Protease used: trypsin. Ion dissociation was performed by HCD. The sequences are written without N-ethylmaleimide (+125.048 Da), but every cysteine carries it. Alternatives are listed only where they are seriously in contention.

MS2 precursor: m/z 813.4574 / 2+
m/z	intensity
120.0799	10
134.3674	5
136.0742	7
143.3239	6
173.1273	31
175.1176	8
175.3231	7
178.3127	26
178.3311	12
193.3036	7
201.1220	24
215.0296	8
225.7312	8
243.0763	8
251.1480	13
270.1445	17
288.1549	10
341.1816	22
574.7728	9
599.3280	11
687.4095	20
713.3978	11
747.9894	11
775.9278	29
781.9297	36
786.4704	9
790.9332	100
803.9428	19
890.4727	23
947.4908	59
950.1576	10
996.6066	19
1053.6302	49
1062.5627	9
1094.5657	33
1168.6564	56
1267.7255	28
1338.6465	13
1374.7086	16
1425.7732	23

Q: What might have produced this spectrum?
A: TVSAVN[Deamidated]GPLVVLDNVK [99%]

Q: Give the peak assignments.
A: 1168.66 y11 | 1053.63 y10 | 173.13 a2 | 1267.73 y12 | 201.12 b2 | 341.18 b4-H2O | 687.41 y6 | 996.61 y9 | 270.14 b3-H2O | 713.40 y14 2+ | 288.15 b3 | 786.47 y7

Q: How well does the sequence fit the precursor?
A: With a calculated m/z of 813.4591, the error comes to -2.1 ppm.